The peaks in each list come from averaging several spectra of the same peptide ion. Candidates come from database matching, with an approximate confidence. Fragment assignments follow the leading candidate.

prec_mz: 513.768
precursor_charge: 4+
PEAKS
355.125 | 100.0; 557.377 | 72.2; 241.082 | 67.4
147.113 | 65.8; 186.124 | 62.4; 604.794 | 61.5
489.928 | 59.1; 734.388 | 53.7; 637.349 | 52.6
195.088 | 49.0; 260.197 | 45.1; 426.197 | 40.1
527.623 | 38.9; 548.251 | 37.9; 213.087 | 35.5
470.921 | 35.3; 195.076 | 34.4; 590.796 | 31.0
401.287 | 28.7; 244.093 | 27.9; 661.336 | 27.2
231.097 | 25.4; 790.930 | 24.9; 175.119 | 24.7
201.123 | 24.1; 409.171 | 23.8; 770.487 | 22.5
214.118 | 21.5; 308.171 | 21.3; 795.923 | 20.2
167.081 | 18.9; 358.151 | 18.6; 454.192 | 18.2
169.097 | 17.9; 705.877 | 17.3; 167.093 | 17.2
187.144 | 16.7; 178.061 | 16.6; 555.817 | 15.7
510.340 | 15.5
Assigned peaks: 147.113 is y1 +K | 260.197 is y2 +I | 187.144 is y3 2+ +I | 510.340 is y4 +H | 555.817 is y9 2+ | 637.349 is y10 2+ +Y | 705.877 is y11 2+ +H | 470.921 is y11 3+ | 734.388 is y12 2+ +G | 489.928 is y12 3+ | 790.930 is y13 2+ +I | 527.623 is y13 3+ | 241.082 is b2-H2O | 355.125 is b3-H2O | 454.192 is b4-H2O | 231.097 is a2 | 167.093 is int. GH-CO | 186.124 is int. NV-CO | 195.088 is int. GH | 214.118 is int. NV | 244.093 is int. EN | 308.171 is int. IGH | 358.151 is int. GHY
Top hit: EENVIGHYITDRDHIIK (high, 99%)
PTMs: none
Protein: Oxidoreductase YdhF (ydhF, P76187)
Protein positions: 92-108
Organism: Escherichia coli
Order not fixed by the main ion series: E1-V4, I9-D13

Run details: The sample was taken from Escherichia coli. The data were collected using HCD fragmentation.